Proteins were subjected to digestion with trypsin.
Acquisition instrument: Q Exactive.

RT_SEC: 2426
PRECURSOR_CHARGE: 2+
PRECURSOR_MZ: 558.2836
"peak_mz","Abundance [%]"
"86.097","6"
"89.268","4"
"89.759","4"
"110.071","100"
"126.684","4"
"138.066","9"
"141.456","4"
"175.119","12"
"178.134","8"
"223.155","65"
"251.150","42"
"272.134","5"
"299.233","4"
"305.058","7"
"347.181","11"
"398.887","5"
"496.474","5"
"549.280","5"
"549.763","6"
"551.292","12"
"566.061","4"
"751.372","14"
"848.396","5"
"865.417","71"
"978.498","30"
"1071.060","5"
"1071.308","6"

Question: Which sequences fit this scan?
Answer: HLNAEYVNR (secure)

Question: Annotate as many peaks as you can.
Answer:
  86.097 immonium L/I
  110.071 immonium H
  175.119 y1
  223.155 a2
  251.150 b2
  272.134 y2-NH3
  347.181 b3-H2O
  549.280 precursor-H2O 2+
  551.292 y4
  751.372 y6
  848.396 y7-NH3
  865.417 y7
  978.498 y8

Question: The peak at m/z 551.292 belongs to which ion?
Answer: At m/z 551.292: y4, corresponding to the last 4 residues (YVNR), charge 1+.

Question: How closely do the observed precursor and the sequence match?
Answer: The theoretical m/z is 558.2833, which gives an error of +0.6 ppm.